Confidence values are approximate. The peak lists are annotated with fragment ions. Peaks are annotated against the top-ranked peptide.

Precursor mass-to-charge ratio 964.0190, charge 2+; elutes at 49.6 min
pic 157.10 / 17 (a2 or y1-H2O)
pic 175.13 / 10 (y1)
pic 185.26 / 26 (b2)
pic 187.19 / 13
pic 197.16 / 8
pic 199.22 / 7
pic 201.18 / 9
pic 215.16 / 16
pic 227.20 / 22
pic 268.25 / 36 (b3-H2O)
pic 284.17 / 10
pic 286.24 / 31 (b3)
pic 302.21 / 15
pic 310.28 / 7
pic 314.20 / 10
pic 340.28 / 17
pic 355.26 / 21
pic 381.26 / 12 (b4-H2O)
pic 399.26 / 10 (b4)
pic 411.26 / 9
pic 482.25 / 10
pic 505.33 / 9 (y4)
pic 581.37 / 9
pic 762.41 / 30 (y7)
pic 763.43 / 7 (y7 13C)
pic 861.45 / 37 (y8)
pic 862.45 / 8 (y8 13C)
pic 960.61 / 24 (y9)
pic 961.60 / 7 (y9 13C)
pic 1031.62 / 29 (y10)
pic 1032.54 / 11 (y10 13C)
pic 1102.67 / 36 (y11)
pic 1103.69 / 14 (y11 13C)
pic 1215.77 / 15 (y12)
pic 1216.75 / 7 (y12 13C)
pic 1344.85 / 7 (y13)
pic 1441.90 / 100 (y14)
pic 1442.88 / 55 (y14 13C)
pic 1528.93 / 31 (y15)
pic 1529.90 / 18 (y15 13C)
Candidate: AITLSPELAAVVGAEQMAR (confident)
Mods: none | Formula: C83H143N23O27S | Calculated monoisotopic mass: 1926.0244 Da | Bonds covered: 13 of 18 | Neutral mass: 1926.023 Da

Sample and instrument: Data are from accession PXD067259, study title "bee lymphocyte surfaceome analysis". The sample originates from Apis mellifera. Sample conditions: material: hemocytes; extract: cell-surface tryptic shaving peptides. Digested with trypsin. Note that the data were acquired on Orbitrap Exploris 240 with HCD fragmentation. Fragment tolerance: 0.5 m/z.